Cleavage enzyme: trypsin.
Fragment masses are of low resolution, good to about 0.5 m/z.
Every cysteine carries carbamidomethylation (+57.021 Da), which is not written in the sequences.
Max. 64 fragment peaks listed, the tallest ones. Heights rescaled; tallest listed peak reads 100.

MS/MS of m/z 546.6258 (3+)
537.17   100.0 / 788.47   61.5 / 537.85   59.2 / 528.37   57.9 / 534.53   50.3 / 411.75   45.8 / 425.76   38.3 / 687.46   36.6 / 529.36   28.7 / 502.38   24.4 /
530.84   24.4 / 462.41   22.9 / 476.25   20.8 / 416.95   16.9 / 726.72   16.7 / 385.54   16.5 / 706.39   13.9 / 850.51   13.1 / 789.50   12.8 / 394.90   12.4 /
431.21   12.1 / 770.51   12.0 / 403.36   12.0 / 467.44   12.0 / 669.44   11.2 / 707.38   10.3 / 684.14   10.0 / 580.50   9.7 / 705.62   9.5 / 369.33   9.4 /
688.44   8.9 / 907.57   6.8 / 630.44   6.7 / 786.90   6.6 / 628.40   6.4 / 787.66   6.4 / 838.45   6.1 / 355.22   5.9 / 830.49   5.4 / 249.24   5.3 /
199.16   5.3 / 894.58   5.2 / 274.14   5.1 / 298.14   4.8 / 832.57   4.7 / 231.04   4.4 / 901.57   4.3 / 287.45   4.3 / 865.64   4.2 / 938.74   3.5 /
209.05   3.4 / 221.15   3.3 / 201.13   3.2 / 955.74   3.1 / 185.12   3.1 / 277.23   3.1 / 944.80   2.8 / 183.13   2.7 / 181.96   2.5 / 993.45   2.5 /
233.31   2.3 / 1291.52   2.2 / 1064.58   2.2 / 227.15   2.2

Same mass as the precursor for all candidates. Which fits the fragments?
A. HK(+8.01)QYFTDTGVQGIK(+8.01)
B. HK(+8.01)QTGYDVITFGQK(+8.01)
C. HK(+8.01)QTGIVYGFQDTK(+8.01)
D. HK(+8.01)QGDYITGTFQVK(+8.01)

Answer: D (HK(+8.01)QGDYITGTFQVK(+8.01)). For the b and y ions, the match counts are 4 for A, 3 for B, 2 for C and 15 for D.

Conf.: 99%
Fragment annotation: b2 (274.14); b6^2 (369.33); y7^2 (394.90); b7-18^2 (416.95); b7^2 (425.76); a4 (431.21); b12^3 (462.41); b8-18^2 (467.44); b8^2 (476.25); y5 (630.44); y6-18 (669.44); b12-18^2 (684.14); y6 (687.46); y6 13C (688.44); y7-18 (770.51); y7 (788.47); y7 13C (789.50); b7 (850.51); y8 (901.57); y9 (1064.58)